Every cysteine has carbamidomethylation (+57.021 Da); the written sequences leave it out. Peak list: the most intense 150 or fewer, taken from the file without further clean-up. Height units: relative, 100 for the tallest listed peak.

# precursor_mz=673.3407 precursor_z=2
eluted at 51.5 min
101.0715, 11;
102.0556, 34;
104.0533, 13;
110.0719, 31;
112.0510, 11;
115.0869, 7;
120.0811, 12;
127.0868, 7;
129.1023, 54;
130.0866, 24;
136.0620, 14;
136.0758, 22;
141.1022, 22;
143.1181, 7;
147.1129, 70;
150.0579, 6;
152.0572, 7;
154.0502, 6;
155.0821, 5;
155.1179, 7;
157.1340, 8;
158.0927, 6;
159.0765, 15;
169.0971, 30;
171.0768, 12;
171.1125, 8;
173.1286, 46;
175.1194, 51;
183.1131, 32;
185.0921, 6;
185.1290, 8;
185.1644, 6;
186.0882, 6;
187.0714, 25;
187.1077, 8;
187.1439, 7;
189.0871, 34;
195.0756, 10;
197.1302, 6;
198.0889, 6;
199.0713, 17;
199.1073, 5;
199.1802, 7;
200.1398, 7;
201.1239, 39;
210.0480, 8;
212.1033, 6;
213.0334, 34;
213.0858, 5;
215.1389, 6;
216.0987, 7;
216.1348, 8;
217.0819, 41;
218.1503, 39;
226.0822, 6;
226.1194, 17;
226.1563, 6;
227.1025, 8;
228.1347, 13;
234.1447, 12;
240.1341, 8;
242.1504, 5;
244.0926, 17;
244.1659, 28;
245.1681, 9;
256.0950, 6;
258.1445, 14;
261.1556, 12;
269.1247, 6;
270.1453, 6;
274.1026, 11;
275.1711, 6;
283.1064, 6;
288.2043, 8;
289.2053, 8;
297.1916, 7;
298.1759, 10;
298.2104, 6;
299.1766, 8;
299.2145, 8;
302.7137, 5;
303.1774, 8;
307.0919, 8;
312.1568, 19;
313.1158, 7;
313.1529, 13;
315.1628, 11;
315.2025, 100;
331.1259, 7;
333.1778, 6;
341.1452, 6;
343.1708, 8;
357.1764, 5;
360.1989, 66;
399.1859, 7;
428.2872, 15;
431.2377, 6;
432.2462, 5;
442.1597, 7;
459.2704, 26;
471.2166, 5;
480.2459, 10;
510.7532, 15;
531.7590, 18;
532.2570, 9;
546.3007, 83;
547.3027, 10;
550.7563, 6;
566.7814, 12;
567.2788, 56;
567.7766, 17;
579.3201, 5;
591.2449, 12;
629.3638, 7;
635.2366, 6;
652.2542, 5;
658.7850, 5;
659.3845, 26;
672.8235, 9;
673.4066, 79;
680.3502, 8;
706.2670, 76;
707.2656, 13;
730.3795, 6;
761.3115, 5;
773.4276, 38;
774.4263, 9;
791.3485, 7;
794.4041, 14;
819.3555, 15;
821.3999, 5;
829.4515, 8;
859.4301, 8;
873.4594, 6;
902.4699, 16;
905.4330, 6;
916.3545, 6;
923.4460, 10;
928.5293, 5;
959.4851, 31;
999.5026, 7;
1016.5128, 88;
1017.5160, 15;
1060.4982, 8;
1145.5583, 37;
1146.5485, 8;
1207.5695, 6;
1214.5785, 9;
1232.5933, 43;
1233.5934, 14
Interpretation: ISEGGENLSVGQR
Conf.: 99%
Chemical formula: C54H92N18O22 | Calculated monoisotopic mass: 1344.6634 Da | Mass error: +2.6 ppm | Share of listed intensity explained: 34% | Backbone bonds with an ion: 12 of 12 | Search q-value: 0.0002 | Neutral mass: 1344.667 Da
Peak labels: 101.07 -> Imm-Q; 102.06 -> Imm-E; 158.09 -> y1-NH3; 173.13 -> a2; 175.12 -> y1; 183.11 -> b2-H2O; 201.12 -> b2; 226.08 -> internal EGG-H2O; 244.09 -> internal EGG; 256.10 -> internal SEG-H2O; 274.10 -> internal SEG; 303.18 -> y2; 312.16 -> b3-H2O; 331.13 -> internal SEGG; 343.17 -> y3-NH3; 357.18 -> internal ENL; 360.20 -> y3; 459.27 -> y4; 480.25 -> y9 2+; 546.30 -> y5; 547.30 -> y5 isotope; 659.38 -> y6; 773.43 -> y7; 774.43 -> y7 isotope; 902.47 -> y8; 959.49 -> y9; 1016.51 -> y10; 1017.52 -> y10 isotope; 1145.56 -> y11; 1214.58 -> y12-H2O; 1232.59 -> y12; 1233.59 -> y12 isotope

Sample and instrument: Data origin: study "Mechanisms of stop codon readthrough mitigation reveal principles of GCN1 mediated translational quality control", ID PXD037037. Organisms in this study: Caenorhabditis elegans and Homo sapiens. The proteins were cleaved with trypsin. Mass spectrometer: Q Exactive HF. Fragmentation method: HCD.